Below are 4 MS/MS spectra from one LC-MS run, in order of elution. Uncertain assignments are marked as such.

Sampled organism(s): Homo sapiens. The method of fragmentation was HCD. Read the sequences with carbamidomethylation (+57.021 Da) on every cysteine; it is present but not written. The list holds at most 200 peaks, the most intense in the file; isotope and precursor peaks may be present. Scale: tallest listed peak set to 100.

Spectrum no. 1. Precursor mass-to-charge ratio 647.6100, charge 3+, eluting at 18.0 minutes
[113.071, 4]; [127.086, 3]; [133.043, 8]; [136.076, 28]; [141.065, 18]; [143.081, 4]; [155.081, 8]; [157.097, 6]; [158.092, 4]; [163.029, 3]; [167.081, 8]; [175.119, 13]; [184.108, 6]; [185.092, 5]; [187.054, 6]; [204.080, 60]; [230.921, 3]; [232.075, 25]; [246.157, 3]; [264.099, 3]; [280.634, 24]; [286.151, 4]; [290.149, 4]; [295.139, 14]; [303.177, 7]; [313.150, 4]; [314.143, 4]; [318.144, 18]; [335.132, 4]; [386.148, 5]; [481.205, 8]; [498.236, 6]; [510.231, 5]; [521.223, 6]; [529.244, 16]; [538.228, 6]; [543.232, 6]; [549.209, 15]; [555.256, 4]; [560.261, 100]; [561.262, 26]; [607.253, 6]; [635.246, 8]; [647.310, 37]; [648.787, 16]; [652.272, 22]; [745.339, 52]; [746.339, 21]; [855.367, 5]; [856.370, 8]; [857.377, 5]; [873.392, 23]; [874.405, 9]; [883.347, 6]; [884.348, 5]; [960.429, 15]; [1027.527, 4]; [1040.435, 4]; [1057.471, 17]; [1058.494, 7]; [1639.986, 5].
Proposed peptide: CAPGYYGNPSQGQPCQR as its M+1 isotope
Est. probability: 0.80
Other possibilities: CAPGYYGN(deam)PSQGQPCQR (0.05)
Deamidation and a 13C precursor both add about 1 Da.
Identified fragments for the leading candidate: 175.119 (y1), 303.177 (y2), 560.261 (y4), 280.634 (y4^2+), 745.339 (y6), 873.392 (y7), 960.429 (y8), 1057.471 (y9), 529.244 (y9^2+), 232.075 (b2), 386.148 (b4), 549.209 (b5), 883.347 (b8), 158.092 (y1-17), 286.151 (y2-17), 543.232 (y4-17), 856.370 (y7-17), 133.043 (a1), 204.080 (a2), 127.086 (internal PG-28), 155.081 (internal PG), 157.097 (internal PS-28), 167.081 (internal PS-18), 185.092 (internal PS), 295.139 (internal PSQ-18), 313.150 (internal PSQ), 314.143 (internal QGQ), 318.144 (internal PGY), 335.132 (internal YGN), 481.205 (internal PGYY), 538.228 (internal PGYYG), 652.272 (internal PGYYGN), 136.076 (Y immonium), 561.262 (y4 iso1), 746.339 (y6 iso1), 857.377 (y7-17 iso1), 884.348 (b8 iso1)

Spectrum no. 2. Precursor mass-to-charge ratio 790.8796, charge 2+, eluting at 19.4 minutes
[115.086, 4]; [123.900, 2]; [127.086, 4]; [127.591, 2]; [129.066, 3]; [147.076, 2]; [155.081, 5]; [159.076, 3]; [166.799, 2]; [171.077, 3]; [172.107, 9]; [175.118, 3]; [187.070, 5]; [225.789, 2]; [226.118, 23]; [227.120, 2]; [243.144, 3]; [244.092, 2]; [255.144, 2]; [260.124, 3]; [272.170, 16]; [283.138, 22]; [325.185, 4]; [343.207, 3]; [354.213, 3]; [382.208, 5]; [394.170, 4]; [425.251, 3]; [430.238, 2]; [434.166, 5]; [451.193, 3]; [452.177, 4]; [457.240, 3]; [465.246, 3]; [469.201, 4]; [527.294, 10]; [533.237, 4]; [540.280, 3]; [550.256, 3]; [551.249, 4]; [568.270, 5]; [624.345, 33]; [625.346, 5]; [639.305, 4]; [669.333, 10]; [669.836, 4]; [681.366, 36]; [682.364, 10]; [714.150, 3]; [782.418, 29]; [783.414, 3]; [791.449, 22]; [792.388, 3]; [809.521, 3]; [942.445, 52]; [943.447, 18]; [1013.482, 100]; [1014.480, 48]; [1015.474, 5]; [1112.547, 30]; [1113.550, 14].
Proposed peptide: GEGPQVACTGPPSAPR
Est. probability: 0.99
PTMs: only the fixed ones; Share of listed intensity explained: 84%; Backbone bonds with an ion: 13 of 15
Identified fragments: 175.118 (y1), 272.170 (y2), 343.207 (y3), 430.238 (y4), 527.294 (y5), 624.345 (y6), 681.366 (y7), 782.418 (y8), 942.445 (y9), 1013.482 (y10), 1112.547 (y11), 669.333 (y13^2+), 187.070 (b2), 244.092 (b3), 469.201 (b5), 568.270 (b6), 639.305 (b7), 255.144 (y2-17), 451.193 (b5-18), 452.177 (b5-17), 550.256 (b6-18), 551.249 (b6-17), 159.076 (a2), 127.086 (internal GP-28), 155.081 (internal GP), 226.118 (internal PQ), 283.138 (internal GPQ), 325.185 (internal PQV), 382.208 (internal GPQV), 227.120 (internal PQ iso1), 625.346 (y6 iso1), 669.836 (y13^2+ iso1), 682.364 (y7 iso1), 943.447 (y9 iso1), 1014.480 (y10 iso1), 1113.550 (y11 iso1)

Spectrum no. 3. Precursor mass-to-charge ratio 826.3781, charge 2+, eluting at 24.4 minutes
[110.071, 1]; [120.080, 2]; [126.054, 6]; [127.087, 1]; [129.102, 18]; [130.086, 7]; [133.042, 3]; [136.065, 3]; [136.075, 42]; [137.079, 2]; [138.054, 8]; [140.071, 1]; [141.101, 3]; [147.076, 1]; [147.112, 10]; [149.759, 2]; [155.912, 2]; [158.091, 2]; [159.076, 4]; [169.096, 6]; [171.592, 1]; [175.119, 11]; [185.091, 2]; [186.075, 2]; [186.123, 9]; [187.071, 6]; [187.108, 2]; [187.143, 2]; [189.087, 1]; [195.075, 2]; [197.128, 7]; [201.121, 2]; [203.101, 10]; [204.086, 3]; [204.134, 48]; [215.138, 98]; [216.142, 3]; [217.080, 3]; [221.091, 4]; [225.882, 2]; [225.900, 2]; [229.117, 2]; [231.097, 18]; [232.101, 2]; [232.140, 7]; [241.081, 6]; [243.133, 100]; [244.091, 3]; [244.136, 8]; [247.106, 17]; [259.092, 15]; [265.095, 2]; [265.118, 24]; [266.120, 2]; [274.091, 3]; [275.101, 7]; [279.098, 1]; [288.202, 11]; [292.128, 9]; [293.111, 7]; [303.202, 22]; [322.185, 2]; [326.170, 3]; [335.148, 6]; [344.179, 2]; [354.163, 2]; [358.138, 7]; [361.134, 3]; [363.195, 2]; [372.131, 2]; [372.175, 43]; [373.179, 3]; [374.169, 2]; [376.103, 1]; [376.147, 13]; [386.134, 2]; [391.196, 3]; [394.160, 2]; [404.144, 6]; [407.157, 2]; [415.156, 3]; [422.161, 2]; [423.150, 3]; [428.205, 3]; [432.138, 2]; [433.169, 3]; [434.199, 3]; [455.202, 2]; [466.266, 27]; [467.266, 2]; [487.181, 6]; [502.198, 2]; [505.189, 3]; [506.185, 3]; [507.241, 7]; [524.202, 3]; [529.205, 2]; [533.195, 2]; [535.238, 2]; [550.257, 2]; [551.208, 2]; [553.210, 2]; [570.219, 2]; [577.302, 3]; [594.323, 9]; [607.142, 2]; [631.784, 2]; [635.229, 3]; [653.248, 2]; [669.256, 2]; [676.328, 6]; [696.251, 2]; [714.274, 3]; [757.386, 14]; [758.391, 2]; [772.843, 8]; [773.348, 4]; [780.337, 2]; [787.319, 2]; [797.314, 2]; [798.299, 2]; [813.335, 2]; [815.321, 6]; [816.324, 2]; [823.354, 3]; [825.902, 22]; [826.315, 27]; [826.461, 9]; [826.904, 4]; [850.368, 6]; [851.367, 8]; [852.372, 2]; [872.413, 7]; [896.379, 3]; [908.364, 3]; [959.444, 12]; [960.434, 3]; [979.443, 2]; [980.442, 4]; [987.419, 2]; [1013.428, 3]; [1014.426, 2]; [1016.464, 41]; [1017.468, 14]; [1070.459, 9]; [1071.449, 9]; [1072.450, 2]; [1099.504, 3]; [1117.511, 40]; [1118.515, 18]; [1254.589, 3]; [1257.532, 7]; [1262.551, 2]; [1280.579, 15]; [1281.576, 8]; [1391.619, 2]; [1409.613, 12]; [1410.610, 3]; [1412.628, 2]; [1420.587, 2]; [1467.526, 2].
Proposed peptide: LEEYTGSDYQYVGK
Est. probability: 0.99
PTMs: none; Share of listed intensity explained: 68%; Backbone bonds with an ion: 12 of 13
Identified fragments: 147.112 (y1), 204.134 (y2), 303.202 (y3), 466.266 (y4), 594.323 (y5), 757.386 (y6), 872.413 (y7), 959.444 (y8), 1016.464 (y9), 1117.511 (y10), 1280.579 (y11), 1409.613 (y12), 243.133 (b2), 372.175 (b3), 535.238 (b4), 780.337 (b7), 129.102 (y1-18), 130.086 (y1-17), 186.123 (y2-18), 187.108 (y2-17), 577.302 (y5-17), 1099.504 (y10-18), 550.257 (y10-18^2+), 631.784 (y11-18^2+), 1391.619 (y12-18), 354.163 (b3-18), 215.138 (a2), 344.179 (a3), 507.241 (a4), 159.076 (internal TG), 231.097 (internal EE-28), 241.081 (internal EE-18), 247.106 (internal YT-18), 259.092 (internal EE), 265.118 (internal YT), 275.101 (internal EY-18), 279.098 (internal DY), 292.128 (internal YQ), 293.111 (internal EY), 361.134 (internal TGSD), 376.147 (internal EYT-18), 391.196 (internal QYV), 394.160 (internal EYT), 407.157 (internal DYQ), 423.150 (internal GSDY), 570.219 (internal DYQY), 136.075 (Y immonium), 137.079 (Y immonium iso1), 216.142 (a2 iso1), 232.101 (internal EE-28 iso1), 244.136 (b2 iso1), 266.120 (internal YT iso1), 373.179 (b3 iso1), 467.266 (y4 iso1), 758.391 (y6 iso1), 1017.468 (y9 iso1), 1118.515 (y10 iso1), 1281.576 (y11 iso1), 1410.610 (y12 iso1)

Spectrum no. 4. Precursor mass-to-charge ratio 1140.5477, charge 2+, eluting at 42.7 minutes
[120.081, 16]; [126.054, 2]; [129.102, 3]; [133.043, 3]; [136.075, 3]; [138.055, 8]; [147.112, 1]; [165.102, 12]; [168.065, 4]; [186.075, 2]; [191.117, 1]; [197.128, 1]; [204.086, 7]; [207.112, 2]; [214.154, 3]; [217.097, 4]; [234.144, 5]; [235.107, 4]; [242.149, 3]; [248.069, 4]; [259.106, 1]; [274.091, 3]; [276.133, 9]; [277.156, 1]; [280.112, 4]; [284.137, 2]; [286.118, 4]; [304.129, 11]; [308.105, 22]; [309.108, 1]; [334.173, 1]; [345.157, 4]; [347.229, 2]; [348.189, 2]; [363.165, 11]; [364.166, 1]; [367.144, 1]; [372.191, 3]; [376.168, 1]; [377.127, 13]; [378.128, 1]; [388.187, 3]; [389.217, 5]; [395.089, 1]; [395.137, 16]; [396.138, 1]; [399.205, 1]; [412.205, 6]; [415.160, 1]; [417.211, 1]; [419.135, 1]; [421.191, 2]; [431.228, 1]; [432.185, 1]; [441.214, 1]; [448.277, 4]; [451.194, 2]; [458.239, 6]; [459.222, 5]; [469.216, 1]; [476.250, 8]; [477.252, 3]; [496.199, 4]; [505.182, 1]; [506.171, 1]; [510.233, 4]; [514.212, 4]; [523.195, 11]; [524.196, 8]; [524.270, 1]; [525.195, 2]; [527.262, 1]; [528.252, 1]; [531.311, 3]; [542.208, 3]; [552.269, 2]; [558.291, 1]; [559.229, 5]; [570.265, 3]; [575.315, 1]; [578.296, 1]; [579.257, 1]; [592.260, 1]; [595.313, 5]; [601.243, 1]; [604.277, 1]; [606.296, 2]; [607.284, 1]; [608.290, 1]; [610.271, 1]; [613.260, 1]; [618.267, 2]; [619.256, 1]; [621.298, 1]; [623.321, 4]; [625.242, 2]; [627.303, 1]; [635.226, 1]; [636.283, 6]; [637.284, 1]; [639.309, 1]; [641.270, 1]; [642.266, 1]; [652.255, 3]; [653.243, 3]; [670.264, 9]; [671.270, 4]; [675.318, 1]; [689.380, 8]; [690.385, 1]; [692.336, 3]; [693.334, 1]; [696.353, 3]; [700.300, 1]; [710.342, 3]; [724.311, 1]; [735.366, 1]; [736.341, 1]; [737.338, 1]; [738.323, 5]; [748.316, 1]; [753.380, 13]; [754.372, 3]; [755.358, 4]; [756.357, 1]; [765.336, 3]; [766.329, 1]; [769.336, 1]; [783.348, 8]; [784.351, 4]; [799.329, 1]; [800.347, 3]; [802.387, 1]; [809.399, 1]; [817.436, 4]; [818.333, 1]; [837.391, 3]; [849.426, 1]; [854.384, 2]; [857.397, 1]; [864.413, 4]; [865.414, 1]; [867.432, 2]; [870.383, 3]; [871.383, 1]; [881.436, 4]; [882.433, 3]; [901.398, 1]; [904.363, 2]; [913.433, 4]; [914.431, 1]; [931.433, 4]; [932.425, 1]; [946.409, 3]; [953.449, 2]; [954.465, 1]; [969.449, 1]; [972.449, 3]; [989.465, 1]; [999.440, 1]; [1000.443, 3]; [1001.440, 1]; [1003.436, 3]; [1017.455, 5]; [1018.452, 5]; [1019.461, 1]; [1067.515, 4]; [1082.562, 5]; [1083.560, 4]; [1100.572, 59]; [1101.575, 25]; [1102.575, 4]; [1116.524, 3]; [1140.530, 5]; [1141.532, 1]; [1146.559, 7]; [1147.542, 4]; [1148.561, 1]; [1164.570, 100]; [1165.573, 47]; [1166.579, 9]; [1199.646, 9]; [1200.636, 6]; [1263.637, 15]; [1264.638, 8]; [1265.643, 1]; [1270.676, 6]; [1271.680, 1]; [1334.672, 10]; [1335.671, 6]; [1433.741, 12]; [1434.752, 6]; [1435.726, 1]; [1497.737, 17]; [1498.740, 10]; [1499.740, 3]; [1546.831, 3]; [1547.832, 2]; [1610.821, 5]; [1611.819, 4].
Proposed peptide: FCSFQIYAVPWQGTM(ox)TLSK
Est. probability: 0.99
PTMs: oxidation on M15; Share of listed intensity explained: 73%; Backbone bonds with an ion: 17 of 18
Identified fragments: 147.112 (y1), 234.144 (y2), 347.229 (y3), 448.277 (y4), 595.313 (y5), 696.353 (y6), 753.380 (y7), 881.436 (y8), 1067.515 (y9), 1164.570 (y10), 1263.637 (y11), 1334.672 (y12), 1497.737 (y13), 1610.821 (y14), 308.105 (b2), 395.137 (b3), 542.208 (b4), 670.264 (b5), 783.348 (b6), 946.409 (b7), 1017.455 (b8), 1116.524 (b9), 129.102 (y1-18), 531.311 (y5-64), 689.380 (y7-64), 735.366 (y7-18), 817.436 (y8-64), 864.413 (y8-17), 1100.572 (y10-64), 1146.559 (y10-18), 1147.542 (y10-17), 1199.646 (y11-64), 623.321 (y11-18^2+), 1270.676 (y12-64), 1433.741 (y13-64), 1546.831 (y14-64), 377.127 (b3-18), 652.255 (b5-18), 653.243 (b5-17), 765.336 (b6-18), 999.440 (b8-18), 280.112 (a2), 367.144 (a3), 514.212 (a4), 642.266 (a5), 197.128 (internal VP), 207.112 (internal SF-28), 214.154 (internal QI-28), 217.097 (internal SF-18), 235.107 (internal SF), 242.149 (internal QI), 248.069 (internal CS), 276.133 (internal FQ), 277.156 (internal IY), 284.137 (internal PW), 334.173 (internal YAV), 345.157 (internal SFQ-18), 348.189 (internal IYA), 363.165 (internal SFQ), 389.217 (internal FQI), 431.228 (internal YAVP), 469.216 (internal PWQG), 476.250 (internal SFQI), 523.195 (internal CSFQ), 570.265 (internal PWQGT), 120.081 (F immonium), 133.043 (C(cam) immonium), 136.075 (Y immonium), 309.108 (b2 iso1), 364.166 (internal SFQ iso1), 378.128 (b3-18 iso1), 396.138 (b3 iso1), 477.252 (internal SFQI iso1), 524.196 (internal CSFQ iso1), 525.195 (internal CSFQ iso2), 671.270 (b5 iso1), 690.385 (y7-64 iso1), 784.351 (b6 iso1), 865.414 (y8-17 iso1), 882.433 (y8 iso1), 1018.452 (b8 iso1), 1019.461 (b8 iso2), 1101.575 (y10-64 iso1), 1102.575 (y10-64 iso2), 1165.573 (y10 iso1), 1166.579 (y10 iso2), 1264.638 (y11 iso1), 1265.643 (y11 iso2), 1271.680 (y12-64 iso1), 1335.671 (y12 iso1), 1434.752 (y13-64 iso1), 1498.740 (y13 iso1), 1499.740 (y13 iso2), 1547.832 (y14-64 iso1), 1611.819 (y14 iso1)